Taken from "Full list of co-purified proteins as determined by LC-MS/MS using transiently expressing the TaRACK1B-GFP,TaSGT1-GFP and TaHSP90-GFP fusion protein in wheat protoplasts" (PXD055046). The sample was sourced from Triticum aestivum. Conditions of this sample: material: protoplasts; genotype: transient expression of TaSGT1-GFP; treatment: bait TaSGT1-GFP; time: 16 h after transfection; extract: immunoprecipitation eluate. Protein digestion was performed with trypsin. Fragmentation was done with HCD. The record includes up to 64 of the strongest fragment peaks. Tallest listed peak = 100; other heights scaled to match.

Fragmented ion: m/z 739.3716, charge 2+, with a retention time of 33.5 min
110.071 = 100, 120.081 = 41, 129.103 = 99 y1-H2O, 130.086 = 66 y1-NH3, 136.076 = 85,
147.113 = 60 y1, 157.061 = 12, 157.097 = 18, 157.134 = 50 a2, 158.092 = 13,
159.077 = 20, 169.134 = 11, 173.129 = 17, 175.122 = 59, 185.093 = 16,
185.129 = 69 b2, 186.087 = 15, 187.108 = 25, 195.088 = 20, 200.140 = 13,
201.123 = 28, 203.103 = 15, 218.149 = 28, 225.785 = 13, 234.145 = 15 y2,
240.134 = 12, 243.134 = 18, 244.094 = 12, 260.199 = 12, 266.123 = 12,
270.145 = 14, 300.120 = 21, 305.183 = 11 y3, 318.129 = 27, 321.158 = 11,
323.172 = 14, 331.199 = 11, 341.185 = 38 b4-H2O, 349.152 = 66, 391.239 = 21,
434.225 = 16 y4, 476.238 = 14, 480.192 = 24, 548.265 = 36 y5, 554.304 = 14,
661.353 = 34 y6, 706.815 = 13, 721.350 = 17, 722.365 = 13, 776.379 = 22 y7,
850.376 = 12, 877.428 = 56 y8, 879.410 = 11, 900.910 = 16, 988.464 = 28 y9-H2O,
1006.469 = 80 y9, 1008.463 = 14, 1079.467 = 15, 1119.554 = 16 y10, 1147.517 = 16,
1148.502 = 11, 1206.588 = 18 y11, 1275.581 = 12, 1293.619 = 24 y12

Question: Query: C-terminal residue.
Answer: K (lysine).

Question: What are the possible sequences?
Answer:
* LASSIETDINEASK - 99%

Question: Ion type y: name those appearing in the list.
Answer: y1, y2, y3, y4, y5, y6, y7, y8, y9, y10, y11 and y12.

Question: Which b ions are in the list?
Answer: b2.